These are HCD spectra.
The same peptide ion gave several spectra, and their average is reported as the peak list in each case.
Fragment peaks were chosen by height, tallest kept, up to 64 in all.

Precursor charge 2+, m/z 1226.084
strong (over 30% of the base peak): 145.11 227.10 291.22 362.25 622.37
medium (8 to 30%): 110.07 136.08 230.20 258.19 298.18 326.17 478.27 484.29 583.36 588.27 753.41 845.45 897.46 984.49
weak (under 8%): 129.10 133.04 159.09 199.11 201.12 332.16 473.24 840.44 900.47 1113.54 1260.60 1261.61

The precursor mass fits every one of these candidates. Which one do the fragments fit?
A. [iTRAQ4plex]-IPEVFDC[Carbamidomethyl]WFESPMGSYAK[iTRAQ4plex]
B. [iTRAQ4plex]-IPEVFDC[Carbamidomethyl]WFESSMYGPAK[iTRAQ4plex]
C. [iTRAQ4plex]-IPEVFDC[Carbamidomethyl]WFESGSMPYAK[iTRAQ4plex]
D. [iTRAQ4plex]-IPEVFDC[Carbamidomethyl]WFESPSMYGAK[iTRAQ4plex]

C

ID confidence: near certain
Ions assigned: y1 at 291.22, y2 at 362.25, y4 at 622.37, y5 at 753.41, y6 at 840.44, y7 at 897.46, y8 at 984.49, y9 at 1113.54, y10 at 1260.60, b1 at 258.19, b3 at 484.29, b4 at 583.36, b6 at 845.45, a1 at 230.20, internal PE-CO at 199.11, internal PE at 227.10, internal PEV at 326.17, internal PYA at 332.16, internal PEVF at 473.24, internal PEVFD at 588.27, imm. C(cam) at 133.04, imm. Y at 136.08, imm. W at 159.09, tag ion at 145.11, y10 M+1 at 1261.61